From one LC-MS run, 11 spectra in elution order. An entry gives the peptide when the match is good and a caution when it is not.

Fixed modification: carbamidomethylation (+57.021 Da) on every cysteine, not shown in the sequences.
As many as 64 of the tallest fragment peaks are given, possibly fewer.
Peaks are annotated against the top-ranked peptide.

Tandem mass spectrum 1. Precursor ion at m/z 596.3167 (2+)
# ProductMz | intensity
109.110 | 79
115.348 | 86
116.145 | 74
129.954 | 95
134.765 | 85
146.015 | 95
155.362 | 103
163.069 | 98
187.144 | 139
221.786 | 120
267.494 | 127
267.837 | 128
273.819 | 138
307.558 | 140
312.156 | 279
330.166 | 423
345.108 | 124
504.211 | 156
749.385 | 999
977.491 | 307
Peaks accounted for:
749.385: y7
977.491: y9 +DI
330.166: b3 +LTD
312.156: b3-H2O
187.144: a2
504.211: internal PAGDY
Putative peptide: LTDIPAGDYVK, 0.90

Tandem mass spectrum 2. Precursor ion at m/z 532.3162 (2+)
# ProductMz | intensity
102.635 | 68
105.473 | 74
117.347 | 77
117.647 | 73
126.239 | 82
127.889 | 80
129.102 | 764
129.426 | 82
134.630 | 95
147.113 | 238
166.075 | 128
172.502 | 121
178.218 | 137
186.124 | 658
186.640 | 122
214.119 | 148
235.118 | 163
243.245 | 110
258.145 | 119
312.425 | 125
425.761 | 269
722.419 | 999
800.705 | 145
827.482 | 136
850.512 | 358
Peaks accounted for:
147.113: y1 +K
722.419: y6
850.512: y7 +K
425.761: y7++
214.119: b2 +NV
129.102: y1-H2O
258.145: y2-H2O
186.124: a2
235.118: internal PH
Putative peptide: NVKPHVLEK, 0.90

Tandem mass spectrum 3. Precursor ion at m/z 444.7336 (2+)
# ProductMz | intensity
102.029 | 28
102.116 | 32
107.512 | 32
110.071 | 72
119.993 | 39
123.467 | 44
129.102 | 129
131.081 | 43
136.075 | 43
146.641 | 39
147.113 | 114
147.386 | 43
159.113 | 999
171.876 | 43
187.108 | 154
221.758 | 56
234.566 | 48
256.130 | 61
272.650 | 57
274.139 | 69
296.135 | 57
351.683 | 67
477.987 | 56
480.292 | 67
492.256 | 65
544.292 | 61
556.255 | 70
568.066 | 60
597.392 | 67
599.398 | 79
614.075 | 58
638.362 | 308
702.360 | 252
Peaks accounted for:
147.113: y1 +K
544.292: y4 +HM[Oxidation]I
272.650: y4++
702.360: y6 +SA
351.683: y6++
187.108: b2 +SV
274.139: b3 +S
129.102: y1-H2O
480.292: y4-CH4SO
638.362: y6-CH4SO
256.130: b3-H2O
159.113: a2
296.135: internal SAH
110.071: imm H
Putative peptide: SVSAHM[Oxidation]IK, 0.95

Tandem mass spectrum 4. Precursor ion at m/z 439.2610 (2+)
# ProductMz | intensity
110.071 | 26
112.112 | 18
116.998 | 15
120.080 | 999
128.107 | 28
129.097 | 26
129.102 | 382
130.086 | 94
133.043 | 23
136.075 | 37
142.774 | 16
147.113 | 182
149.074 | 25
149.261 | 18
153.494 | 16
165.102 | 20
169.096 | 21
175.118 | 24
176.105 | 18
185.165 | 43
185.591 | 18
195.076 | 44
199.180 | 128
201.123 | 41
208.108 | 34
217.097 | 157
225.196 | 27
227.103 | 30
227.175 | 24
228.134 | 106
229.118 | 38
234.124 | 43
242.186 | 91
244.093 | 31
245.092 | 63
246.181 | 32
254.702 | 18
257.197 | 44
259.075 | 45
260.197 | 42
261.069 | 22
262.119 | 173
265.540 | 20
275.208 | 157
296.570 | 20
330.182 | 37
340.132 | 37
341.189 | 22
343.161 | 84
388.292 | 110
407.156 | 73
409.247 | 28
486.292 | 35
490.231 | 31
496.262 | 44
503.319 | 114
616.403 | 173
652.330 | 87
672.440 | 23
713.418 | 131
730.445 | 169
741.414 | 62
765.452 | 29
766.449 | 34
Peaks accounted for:
147.113: y1 +K
275.208: y2 +K
388.292: y3 +I
503.319: y4 +D
616.403: y5 +L
730.445: y6 +N
262.119: b2 +FN
490.231: b4 +LD
129.102: y1-H2O
130.086: y1-NH3
257.197: y2-H2O
486.292: y4-NH3
713.418: y6-NH3
245.092: b2-NH3
234.124: a2
201.123: internal LD-CO
228.134: internal NL
229.118: internal LD
242.186: internal IK
343.161: internal NLD
120.080: imm F
Putative peptide: FNLDIKK, 0.99

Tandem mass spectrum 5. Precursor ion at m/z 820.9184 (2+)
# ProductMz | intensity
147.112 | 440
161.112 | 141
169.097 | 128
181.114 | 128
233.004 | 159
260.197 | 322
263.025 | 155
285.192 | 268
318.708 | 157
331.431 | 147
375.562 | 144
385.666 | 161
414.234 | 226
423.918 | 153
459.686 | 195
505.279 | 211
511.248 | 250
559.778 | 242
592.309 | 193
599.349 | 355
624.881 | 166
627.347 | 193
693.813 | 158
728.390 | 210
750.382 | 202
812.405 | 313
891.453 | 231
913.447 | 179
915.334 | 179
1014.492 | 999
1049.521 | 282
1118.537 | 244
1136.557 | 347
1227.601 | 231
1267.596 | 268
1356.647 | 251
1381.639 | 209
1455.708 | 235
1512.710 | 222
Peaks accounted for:
147.112: y1 +K
260.197: y2 +L
505.279: y4 +MN
592.309: y5 +S
750.382: y7 +SA
913.447: y8 +Y
1014.492: y9 +T
1227.601: y11 +NV
1356.647: y12 +E
1455.708: y13 +V
1512.710: y14 +G
285.192: b3 +KGV
414.234: b4 +E
627.347: b6 +NV
728.390: b7 +T
891.453: b8 +Y
1049.521: b10 +SA
1136.557: b11 +S
1267.596: b12 +M
1381.639: b13 +N
169.097: b2-NH3
511.248: b5-NH3
1118.537: b11-H2O
559.778: b11-H2O++
599.349: a6
812.405: p-NH3++
Putative peptide: KGVENVTYSASMNLK, 0.99

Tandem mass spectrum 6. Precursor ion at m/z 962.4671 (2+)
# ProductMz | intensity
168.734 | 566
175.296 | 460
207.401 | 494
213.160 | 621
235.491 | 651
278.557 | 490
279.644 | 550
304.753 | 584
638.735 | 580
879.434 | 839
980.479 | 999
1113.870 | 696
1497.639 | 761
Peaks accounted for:
879.434: y8
980.479: y9 +T
1497.639: y14
213.160: b2 +VL
Putative peptide: VLLTGNCGETNSGTMTLR, 0.60

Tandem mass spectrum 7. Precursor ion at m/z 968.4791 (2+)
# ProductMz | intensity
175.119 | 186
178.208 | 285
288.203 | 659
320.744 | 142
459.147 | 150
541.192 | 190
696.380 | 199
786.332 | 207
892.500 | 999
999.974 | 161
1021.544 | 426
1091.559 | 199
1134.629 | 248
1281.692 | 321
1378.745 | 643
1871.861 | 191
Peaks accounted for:
175.119: y1 +R
288.203: y2 +L
696.380: y6
892.500: y8 +PV
1021.544: y9 +E
1134.629: y10 +L
1281.692: y11 +F
1378.745: y12 +P
541.192: b5-NH3
459.147: internal DDNN
Putative peptide: VDDNNPFLEPVHGVDLR, 0.99

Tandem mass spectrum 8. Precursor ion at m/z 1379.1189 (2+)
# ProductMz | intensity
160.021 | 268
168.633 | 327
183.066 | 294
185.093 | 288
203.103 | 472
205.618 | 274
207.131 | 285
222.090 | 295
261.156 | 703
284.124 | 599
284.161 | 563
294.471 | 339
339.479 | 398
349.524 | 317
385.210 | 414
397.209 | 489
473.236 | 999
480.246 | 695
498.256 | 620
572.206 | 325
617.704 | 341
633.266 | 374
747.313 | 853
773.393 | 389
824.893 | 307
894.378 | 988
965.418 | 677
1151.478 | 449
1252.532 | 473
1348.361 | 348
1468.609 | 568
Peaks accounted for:
261.156: y2 +NK
473.236: y4 +PD
633.266: y5 +C
747.313: y6 +N
894.378: y7 +F
965.418: y8 +A
1151.478: y10 +GE
1252.532: y11 +T
1468.609: y13 +TD
203.103: b2 +TT
185.093: b2-H2O
284.161: b3-H2O
385.210: b4-H2O
284.124: internal PAD
397.209: internal PADL
498.256: internal PADLT
Putative peptide: TTVTPADLTFQNTDTGEAFNCPDNK, 0.90

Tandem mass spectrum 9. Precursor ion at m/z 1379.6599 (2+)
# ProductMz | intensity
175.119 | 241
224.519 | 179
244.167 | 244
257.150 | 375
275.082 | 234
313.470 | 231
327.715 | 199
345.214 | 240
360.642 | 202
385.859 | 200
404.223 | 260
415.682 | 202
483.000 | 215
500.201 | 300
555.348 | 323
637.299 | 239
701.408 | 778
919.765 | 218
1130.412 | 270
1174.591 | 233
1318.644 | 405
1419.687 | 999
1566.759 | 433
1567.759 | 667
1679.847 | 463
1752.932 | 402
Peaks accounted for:
175.119: y1 +R
701.408: y5
1174.591: y10
1318.644: y12 +SG
1419.687: y13 +T
1566.759: y14 +F
1679.847: y15 +L
275.082: internal NC
1567.759: y14 isotope
Putative peptide: YLNCSAQEILFTSGGTEADNWILR, 0.90

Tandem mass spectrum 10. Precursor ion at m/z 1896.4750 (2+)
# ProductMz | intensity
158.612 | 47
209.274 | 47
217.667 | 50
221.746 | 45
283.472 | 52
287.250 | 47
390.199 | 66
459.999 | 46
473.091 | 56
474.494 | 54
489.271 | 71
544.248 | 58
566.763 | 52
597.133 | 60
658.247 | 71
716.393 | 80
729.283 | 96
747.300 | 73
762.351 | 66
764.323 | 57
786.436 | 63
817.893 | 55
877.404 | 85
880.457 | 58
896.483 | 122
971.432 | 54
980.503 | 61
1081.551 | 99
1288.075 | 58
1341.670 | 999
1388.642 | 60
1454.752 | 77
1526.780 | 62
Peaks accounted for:
390.199: y4
489.271: y5 +V
716.393: y8 +GGL
980.503: y10 +TY
1081.551: y11 +T
1341.670: y13 +PY
1454.752: y14 +I
764.323: b8
877.404: b9 +L
747.300: b8-NH3
Putative peptide: NDSGTFAALPLTLTNGAQPVNLAAIPYTTYGGLVAGDK, 0.60

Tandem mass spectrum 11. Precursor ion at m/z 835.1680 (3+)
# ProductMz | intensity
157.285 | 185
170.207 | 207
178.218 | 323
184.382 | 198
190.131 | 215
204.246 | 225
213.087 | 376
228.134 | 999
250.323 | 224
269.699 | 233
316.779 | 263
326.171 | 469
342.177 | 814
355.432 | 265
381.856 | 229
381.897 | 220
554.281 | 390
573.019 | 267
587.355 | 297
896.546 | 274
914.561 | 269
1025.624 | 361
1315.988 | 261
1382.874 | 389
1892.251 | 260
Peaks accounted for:
587.355: y6
914.561: y9 +TLL
1382.874: y13
228.134: b2 +IN
342.177: b3 +N
326.171: internal IPD
554.281: internal PDIID
Putative peptide: INNIPDIIDINKLITLLGNLGVK, 0.60

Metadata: The sample was obtained from Flavobacterium johnsoniae UW101. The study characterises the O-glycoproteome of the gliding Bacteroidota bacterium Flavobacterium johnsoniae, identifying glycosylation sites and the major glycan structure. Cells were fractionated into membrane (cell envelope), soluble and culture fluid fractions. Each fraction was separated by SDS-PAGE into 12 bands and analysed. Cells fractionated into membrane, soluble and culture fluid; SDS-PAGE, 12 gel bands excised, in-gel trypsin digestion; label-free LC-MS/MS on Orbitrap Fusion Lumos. The peptides result from digestion with trypsin. MS/MS acquired on Orbitrap Fusion Lumos.